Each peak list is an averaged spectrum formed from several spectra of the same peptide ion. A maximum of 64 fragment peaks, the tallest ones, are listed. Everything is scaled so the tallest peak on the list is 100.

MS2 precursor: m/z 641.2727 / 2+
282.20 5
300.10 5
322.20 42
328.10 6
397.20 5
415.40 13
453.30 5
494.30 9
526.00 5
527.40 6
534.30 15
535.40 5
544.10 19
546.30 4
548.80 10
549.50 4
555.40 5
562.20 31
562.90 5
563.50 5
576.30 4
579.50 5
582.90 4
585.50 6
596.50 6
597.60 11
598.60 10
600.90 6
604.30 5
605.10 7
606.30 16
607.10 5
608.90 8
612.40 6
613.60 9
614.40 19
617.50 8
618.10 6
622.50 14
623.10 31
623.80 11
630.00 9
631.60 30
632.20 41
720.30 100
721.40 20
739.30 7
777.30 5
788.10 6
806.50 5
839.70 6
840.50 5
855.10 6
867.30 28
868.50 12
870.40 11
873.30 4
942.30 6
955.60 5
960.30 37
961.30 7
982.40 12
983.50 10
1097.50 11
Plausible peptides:
1) SPDDFPEGDFR (99%)
Mods: none
Monoisotopic mass: 1280.5309 Da
Backbone bonds with an ion: 7 of 10
Protein: Aldo-keto reductase yakc [NADP(+)] (yakc, Q09923)
Stretches of unproven order: S1-P2, G8-D9, F10-R11
Fragment assignments: y6 720.30, y2 322.20, precursor-H2O^2+ 632.20, b9 960.30, y5 623.10, b5 562.20, y7 867.30, y6 13C 721.40, b5-H2O 544.10, y5-NH3 606.30, y8 982.40, y9 1097.50, y4 494.30, b9 13C 961.30, b9-H2O 942.30, b3-H2O 282.20, b4-H2O 397.20, b3 300.10

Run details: Source species: Schizosaccharomyces pombe. The method of fragmentation was CID. Expect fragment mass errors of up to 0.5 m/z.